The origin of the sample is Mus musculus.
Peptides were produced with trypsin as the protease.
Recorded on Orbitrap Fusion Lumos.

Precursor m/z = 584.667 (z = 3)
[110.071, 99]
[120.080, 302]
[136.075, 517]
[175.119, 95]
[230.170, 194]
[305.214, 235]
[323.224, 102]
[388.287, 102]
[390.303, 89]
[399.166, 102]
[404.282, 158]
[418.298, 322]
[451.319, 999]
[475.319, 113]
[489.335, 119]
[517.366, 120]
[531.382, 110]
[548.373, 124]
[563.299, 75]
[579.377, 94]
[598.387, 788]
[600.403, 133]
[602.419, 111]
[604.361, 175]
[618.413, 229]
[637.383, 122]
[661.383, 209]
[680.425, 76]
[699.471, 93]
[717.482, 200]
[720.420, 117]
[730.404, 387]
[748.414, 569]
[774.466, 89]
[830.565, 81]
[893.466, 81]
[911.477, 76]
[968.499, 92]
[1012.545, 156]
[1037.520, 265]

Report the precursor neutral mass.
The value is 1750.979 Da, the product of (m/z − 1.00728) and 3.

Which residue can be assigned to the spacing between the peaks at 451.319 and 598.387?
The gap equals 147.068 and corresponds to phenylalanine (F), which has a residue mass of 147.068.

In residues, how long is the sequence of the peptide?
11 residues in total.

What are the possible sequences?
[TMTpro]-LGEGSYGSVFK[TMTpro]
Confidence: 99%

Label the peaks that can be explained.
imm F 120.08
imm Y 136.08
whole tag 305.21
a1 390.30
b1 418.30
y1 451.32
b2 475.32
y2 598.39
b3 604.36
b4 661.38
y3-NH3 680.43
a5 720.42
b5-H2O 730.40
b5 748.41
b6-H2O 893.47
b6 911.48
b7 968.50
b8-H2O 1037.52

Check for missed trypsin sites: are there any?
Missed sites: 0.

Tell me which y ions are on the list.
y1 and y2.

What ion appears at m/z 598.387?
The ion y2 gives the peak at m/z 598.387; it corresponds to the last 2 residues (FK), charge 1+.